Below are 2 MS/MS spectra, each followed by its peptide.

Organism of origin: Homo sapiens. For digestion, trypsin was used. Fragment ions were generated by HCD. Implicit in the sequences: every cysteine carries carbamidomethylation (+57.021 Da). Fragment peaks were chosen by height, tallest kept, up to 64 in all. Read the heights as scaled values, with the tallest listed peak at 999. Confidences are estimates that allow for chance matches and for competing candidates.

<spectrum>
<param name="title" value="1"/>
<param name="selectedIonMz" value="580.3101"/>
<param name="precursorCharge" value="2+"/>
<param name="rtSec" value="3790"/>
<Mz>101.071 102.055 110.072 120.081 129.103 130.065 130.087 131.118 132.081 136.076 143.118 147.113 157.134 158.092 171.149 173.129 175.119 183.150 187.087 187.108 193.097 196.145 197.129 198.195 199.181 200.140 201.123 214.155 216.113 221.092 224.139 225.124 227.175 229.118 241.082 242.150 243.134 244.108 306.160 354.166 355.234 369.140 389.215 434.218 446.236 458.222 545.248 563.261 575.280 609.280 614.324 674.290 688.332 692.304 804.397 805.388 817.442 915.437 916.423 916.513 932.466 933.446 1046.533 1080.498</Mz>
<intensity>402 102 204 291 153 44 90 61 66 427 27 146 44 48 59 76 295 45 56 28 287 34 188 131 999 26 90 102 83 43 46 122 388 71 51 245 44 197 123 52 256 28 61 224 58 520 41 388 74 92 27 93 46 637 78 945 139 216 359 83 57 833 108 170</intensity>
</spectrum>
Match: LLQLQ(+0.98)EQMR [99%]
Chemical formula: C49H86N14O16S
Monoisotopic mass: 1158.6067 Da
Mass error: -0.9 ppm
Matched peaks: [(101.071, "imm(Q)"), (102.055, "imm(E)"), (158.092, "y_1-NH3"), (175.119, "y_1"), (199.181, "a_2"), (214.155, "LQ-CO internal"), (227.175, "b_2"), (242.150, "LQ internal"), (243.134, "LQ(+0.98) internal"), (306.160, "y_2"), (355.234, "b_3"), (434.218, "y_3"), (458.222, "y_7-H2O^2"), (545.248, "y_4-H2O"), (563.261, "y_4"), (674.290, "y_5-H2O"), (692.304, "y_5"), (805.388, "y_6"), (915.437, "y_7-H2O"), (916.423, "y_7-NH3"), (933.446, "y_7"), (1046.533, "y_8")]

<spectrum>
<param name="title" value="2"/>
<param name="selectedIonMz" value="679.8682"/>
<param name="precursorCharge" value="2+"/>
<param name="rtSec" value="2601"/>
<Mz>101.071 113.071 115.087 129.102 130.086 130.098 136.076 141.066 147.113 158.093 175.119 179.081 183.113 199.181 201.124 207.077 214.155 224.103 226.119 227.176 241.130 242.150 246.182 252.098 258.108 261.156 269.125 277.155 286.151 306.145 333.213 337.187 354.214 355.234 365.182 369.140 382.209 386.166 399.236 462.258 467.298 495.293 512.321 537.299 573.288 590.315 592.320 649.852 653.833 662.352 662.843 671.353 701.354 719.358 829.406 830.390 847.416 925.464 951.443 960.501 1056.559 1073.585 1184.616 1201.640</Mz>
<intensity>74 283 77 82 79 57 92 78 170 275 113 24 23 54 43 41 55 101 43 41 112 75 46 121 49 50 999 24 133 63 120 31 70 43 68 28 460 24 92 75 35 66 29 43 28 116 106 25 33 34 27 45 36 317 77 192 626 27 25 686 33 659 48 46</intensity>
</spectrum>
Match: R(+0.98)QLLQEQESVK [99%]
Chemical formula: C57H99N17O21
Monoisotopic mass: 1357.7201 Da
Mass error: +1.3 ppm
Matched peaks: [(101.071, "imm(Q)"), (129.102, "y_1-H2O"), (130.086, "y_1-NH3"), (130.098, "a_1"), (147.113, "y_1"), (199.181, "LL-CO internal"), (214.155, "QL-CO internal"), (227.176, "LL internal"), (242.150, "QL internal"), (246.182, "y_2"), (258.108, "QE internal"), (269.125, "b_2-NH3"), (286.151, "b_2"), (333.213, "y_3"), (355.234, "QLL internal"), (382.209, "b_3-NH3"), (386.166, "QEQ internal"), (399.236, "b_3"), (462.258, "y_4"), (495.293, "b_4-NH3"), (512.321, "b_4"), (537.299, "y_9^2"), (573.288, "y_5-NH3"), (590.315, "y_5"), (592.320, "y_10-H2O^2"), (671.353, "precursor-NH3^2"), (701.354, "y_6-H2O"), (719.358, "y_6"), (829.406, "y_7-H2O"), (830.390, "y_7-NH3"), (847.416, "y_7"), (960.501, "y_8"), (1056.559, "y_9-NH3"), (1073.585, "y_9"), (1184.616, "y_10-NH3"), (1201.640, "y_10")]